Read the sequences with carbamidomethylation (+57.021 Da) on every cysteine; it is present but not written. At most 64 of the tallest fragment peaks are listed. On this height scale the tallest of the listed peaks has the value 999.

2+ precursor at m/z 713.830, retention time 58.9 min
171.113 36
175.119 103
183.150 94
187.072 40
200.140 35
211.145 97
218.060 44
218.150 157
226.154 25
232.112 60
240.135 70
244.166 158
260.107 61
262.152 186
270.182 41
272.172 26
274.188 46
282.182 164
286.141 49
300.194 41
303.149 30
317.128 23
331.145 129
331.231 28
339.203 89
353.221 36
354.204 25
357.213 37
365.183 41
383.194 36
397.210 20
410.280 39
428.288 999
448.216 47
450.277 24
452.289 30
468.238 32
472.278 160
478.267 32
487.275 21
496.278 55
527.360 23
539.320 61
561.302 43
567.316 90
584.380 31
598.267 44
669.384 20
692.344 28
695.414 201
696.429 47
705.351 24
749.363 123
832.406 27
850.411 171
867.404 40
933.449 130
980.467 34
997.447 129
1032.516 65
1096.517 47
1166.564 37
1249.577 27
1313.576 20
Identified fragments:
b2: 171.113
y1: 175.119
y2: 262.152
a3: 303.149
internal-GCV: 317.128
b3: 331.145
y4: 448.216
y5: 561.302
y6: 692.344
y7: 749.363
y8-H2O: 832.406
y8: 850.411
y9-CH4SO: 933.449
y9: 997.447
y10-CH4SO: 1032.516
y10: 1096.517
y12-CH4SO: 1249.577
y12: 1313.576
First choice: IGCVM[+15.9949]TGMIADSR (99%)
Modified residues: oxidation on M5
Chemical formula: C56H99N17O20S3
Monoisotopic mass: 1425.6414 Da
Explained intensity: 28%
Neutral mass: 1425.645 Da
Order taken from the database: A10-D11

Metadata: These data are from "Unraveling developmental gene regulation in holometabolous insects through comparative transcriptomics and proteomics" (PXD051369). The biological material was derived from Bombyx mori. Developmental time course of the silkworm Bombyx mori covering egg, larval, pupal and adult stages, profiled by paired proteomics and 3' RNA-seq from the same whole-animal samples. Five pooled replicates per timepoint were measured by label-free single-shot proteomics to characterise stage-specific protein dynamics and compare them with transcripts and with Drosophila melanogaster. The sample: material: whole animal; time: pupa, day 3 post-pupation; stage: pupa. Proteins were subjected to digestion with trypsin. Fragment spectra were generated by HCD and measured on Orbitrap Exploris 480.